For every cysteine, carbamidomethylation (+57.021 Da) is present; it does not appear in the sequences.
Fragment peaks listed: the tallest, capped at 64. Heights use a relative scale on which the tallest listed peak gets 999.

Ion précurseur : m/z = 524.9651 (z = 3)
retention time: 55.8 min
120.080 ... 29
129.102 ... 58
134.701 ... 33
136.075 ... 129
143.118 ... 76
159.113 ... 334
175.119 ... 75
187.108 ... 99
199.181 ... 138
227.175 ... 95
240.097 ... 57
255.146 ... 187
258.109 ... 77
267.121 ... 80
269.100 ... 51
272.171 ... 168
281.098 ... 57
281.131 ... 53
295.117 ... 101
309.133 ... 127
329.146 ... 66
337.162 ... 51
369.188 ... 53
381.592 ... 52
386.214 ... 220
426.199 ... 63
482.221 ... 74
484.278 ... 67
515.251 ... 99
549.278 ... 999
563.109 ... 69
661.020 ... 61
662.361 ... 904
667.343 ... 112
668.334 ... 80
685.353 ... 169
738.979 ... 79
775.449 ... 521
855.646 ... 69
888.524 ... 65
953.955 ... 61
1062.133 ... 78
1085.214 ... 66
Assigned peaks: 175.119 y1, 272.171 y2, 386.214 y3, 549.278 y4, 662.361 y5, 775.449 y6, 888.524 y7, 187.108 b2, 515.251 b5, 685.353 b7, 255.146 y2-NH3, 369.188 y3-NH3, 426.199 b4-H2O, 667.343 b7-H2O, 668.334 b7-NH3, 159.113 a2, 199.181 IL-CO internal, 227.175 IL internal, 240.097 QE-H2O internal, 258.109 QE internal, 329.146 QEA internal, 136.075 Imm-Y
Best candidate: SVQEALGILLYNPR
Chance of being right: 99%
Formula: C71H117N19O21 | Theoretical neutral mass: 1571.8671 Da | Share of listed intensity explained: 77% | Source protein: Large ribosomal subunit protein uL22 (rplV, B0MGU2) | Position in protein: 47-60 | Organism: Anaerostipes caccae

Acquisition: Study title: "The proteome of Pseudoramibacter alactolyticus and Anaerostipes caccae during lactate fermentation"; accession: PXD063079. The study's record names Anaerostipes caccae and Pseudoramibacter alactolyticus. The sample: material: cells; time: mid-exponential phase. Proteolytic enzyme: trypsin. Acquired on Q Exactive with HCD.